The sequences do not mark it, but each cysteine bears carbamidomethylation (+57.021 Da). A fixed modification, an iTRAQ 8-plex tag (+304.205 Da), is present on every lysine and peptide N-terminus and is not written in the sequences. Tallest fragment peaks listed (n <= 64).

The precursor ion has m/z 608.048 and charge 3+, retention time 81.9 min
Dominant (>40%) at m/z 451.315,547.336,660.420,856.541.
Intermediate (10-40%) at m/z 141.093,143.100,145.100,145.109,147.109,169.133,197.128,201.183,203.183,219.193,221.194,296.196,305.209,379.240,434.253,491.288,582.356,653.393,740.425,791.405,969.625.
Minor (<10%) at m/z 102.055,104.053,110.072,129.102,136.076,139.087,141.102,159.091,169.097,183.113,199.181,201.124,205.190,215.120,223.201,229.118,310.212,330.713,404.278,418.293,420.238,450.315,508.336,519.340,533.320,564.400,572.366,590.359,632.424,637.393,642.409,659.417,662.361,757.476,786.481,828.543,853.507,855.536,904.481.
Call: ELLPVLISAMK
Posterior probability: 0.99
Formula: C70[13C]14H148N18[15N]2O21S
Calculated monoisotopic mass: 1821.1259 Da
Intensity explained: 55%
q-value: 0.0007
Organism: Homo sapiens
Observed mass: 1821.122 Da
Residues whose order the peaks leave open: none
Fragment matches: 102.055 (Imm-E), 104.053 (Imm-M), 169.133 (internal PV-CO), 183.113 (internal IS-H2O), 197.128 (internal PV), 201.124 (internal IS), 305.209 (intact tag), 310.212 (internal LPV), 434.253 (b1), 451.315 (y1), 519.340 (a2), 547.336 (b2), 582.356 (y2), 632.424 (a3), 642.409 (b3-H2O), 653.393 (y3), 660.420 (b3), 740.425 (y4), 757.476 (b4), 828.543 (a5), 853.507 (y5), 856.541 (b5), 969.625 (b6)

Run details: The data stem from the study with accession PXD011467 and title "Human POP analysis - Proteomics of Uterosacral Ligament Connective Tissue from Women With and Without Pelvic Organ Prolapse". Origin (species): Homo sapiens. Sample details: material: uterosacral ligament connective tissue. Protease: trypsin. Instrument of acquisition: Q Exactive.